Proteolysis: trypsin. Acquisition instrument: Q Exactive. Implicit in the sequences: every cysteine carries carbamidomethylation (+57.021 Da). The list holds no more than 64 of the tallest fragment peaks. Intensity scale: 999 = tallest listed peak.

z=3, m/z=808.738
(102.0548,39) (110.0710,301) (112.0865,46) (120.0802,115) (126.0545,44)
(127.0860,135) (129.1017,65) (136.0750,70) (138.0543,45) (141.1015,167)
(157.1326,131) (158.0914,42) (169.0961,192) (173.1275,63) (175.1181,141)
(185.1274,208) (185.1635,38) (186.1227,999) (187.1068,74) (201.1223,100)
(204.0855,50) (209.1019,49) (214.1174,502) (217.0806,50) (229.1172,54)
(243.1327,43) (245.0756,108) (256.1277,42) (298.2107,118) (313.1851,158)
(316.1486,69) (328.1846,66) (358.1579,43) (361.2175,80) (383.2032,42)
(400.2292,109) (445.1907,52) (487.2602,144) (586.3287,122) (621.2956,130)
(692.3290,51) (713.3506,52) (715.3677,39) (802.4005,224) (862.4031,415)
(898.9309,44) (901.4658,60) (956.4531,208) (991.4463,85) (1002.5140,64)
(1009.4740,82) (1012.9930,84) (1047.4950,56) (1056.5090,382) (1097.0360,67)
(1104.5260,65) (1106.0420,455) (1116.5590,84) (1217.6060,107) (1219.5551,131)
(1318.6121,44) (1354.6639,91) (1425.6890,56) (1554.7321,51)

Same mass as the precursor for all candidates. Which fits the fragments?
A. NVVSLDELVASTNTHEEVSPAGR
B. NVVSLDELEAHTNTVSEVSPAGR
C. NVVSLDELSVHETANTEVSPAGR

B, which is NVVSLDELEAHTNTVSEVSPAGR. Matched b and y ions: 14 for A, 22 for B and 14 for C.

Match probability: 99%
What each peak is: 102.05 -> Imm-E, 110.07 -> Imm-H, 112.09 -> Imm-R-NH3, 141.10 -> int(PA-CO), 158.09 -> y(1)-NH3, 169.10 -> int(PA), 173.13 -> int(SL-CO), 175.12 -> y(1), 186.12 -> a(2), 187.11 -> int(VS), 201.12 -> int(SL), 209.10 -> int(AH), 214.12 -> b(2), 217.08 -> int(SE), 229.12 -> int(LD), 243.13 -> int(EL), 245.08 -> int(DE), 256.13 -> int(SPA), 313.19 -> b(3), 316.15 -> int(SLD), 358.16 -> int(LDE), 383.20 -> y(4)-NH3, 400.23 -> y(4), 445.19 -> int(SLDE), 487.26 -> y(5), 586.33 -> y(6), 713.35 -> y(14)²⁺, 715.37 -> y(7), 802.40 -> y(8), 898.93 -> y(17)²⁺, 901.47 -> y(9), 956.45 -> y(18)²⁺, 1002.51 -> y(10), 1012.99 -> b(19)²⁺, 1047.50 -> y(20)-H2O²⁺, 1056.51 -> y(20)²⁺, 1097.04 -> b(21)²⁺, 1106.04 -> y(21)²⁺, 1116.56 -> y(11), 1217.61 -> y(12), 1354.66 -> y(13), 1425.69 -> y(14), 1554.73 -> y(15)